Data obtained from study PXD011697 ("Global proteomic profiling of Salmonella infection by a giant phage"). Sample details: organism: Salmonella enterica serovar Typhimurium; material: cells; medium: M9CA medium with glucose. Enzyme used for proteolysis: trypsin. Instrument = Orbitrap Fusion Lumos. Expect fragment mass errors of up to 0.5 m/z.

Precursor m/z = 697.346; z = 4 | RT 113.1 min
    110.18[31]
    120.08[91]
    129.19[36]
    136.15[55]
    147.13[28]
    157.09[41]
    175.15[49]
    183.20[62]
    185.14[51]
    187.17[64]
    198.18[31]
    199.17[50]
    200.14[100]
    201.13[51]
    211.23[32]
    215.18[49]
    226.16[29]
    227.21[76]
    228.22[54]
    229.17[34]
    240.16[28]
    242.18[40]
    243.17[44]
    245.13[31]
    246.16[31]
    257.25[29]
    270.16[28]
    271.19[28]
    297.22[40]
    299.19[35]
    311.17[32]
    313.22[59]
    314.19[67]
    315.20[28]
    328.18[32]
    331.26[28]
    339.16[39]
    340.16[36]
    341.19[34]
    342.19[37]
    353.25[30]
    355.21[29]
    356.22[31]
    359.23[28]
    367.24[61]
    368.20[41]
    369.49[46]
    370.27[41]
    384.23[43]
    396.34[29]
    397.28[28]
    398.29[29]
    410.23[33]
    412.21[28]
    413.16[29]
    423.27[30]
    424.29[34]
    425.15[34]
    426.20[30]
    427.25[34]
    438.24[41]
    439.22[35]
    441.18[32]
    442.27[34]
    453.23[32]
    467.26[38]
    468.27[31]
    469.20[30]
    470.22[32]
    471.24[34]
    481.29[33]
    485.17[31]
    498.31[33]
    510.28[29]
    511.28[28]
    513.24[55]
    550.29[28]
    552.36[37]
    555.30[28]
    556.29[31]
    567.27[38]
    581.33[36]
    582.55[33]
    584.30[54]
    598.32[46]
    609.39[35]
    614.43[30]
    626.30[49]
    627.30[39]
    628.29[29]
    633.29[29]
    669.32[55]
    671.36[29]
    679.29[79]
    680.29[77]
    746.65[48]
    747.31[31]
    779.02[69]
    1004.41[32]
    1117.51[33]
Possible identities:
1. QVADIPEDKRWM(+15.99)VTSEGAFSYLAR picked at isotope +1 | 80%
2. something else | 20%
Neutral mass: 2785.355 Da (M+1 peak)
Peak identities: 120.08 is imm F; 136.15 is imm Y; 175.15 is y1; 200.14 is a2; 271.19 is a3; 299.19 is b3; 359.23 is y3; 510.28 is b5-NH3; 609.39 is y5